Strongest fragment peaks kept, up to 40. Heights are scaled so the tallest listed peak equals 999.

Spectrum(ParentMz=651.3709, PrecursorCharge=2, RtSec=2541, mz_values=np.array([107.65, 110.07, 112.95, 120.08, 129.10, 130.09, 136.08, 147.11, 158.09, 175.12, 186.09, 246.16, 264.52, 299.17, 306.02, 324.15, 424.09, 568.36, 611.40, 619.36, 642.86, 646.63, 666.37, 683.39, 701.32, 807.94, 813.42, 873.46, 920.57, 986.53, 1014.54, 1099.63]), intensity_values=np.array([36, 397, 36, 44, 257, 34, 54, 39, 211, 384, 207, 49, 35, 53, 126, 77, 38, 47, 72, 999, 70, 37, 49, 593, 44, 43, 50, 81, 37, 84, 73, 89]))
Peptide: NALLRDPYALR, 0.99
PTMs: none
Error: +1.6 ppm
Protein match: Phosphorylase b kinase gamma catalytic chain, liver/testis isoform (PHKG2, P15735)
Location: 334-344
Species: Homo sapiens
Observed mass: 1300.727 Da
Annotated peaks: immonium Y at 136.08 | a2+ at 158.09 | y1+ at 175.12 | b2+ at 186.09 | b3+ at 299.17 | b5+ at 568.36 | y5+ at 619.36 | parent-NH3++ at 642.86 | b6-NH3+ at 666.37 | b6+ at 683.39 | y7-NH3+ at 873.46 | y8-NH3+ at 986.53 | b9+ at 1014.54 | y9-NH3+ at 1099.63

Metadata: The analysed material came from Homo sapiens. The proteins were cleaved with trypsin. These spectra were measured on Q Exactive HF.